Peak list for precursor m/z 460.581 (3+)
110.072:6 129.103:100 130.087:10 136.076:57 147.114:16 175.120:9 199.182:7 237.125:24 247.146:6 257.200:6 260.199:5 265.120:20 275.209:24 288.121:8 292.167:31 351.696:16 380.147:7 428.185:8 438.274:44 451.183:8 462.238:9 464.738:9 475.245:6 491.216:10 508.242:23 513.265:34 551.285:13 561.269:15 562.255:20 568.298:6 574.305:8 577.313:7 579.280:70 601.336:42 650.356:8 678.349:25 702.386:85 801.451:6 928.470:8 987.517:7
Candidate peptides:
1. KYTDAVTYYKK (very high, 99%)
Monoisotopic mass: 1378.7133 Da; Share of listed intensity explained: 86%; Bonds covered: 9 of 10; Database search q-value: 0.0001; From protein: Tetratricopeptide repeat (DEACI_0240, A0A8S0WKU4); Observed mass: 1378.721 Da
What each peak is: {"129.10": "y1-18", "130.09": "y1-17", "136.08": "Y immonium", "147.11": "y1", "237.13": "int. YT-28", "257.20": "y2-18", "265.12": "int. YT", "275.21": "y2", "288.12": "int. TDA", "292.17": "b2", "351.70": "y5^2", "380.15": "int. YTD", "428.19": "int. TYY", "438.27": "y3", "451.18": "int. YTDA", "491.22": "b4-17", "508.24": "b4", "551.29": "a5", "561.27": "b5-18", "562.26": "b5-17", "579.28": "b5", "601.34": "y4", "650.36": "a6", "678.35": "b6", "702.39": "y5", "801.45": "y6", "987.52": "y8"}

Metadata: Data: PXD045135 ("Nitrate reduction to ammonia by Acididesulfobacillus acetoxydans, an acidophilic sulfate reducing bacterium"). Biological source: Acididesulfobacillus acetoxydans. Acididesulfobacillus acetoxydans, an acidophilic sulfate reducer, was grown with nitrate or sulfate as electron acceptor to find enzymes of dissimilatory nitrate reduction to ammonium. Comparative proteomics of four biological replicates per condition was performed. Conditions of this sample: strain: DSM 29876; material: cells; medium: anoxic basal medium with glycerol and yeast extract; time: mid-exponential phase; treatment: sulfate as electron acceptor (20 mM sulfate). Cleavage enzyme: trypsin. Tandem mass spectra were obtained on Orbitrap Exploris 480 by means of HCD fragmentation.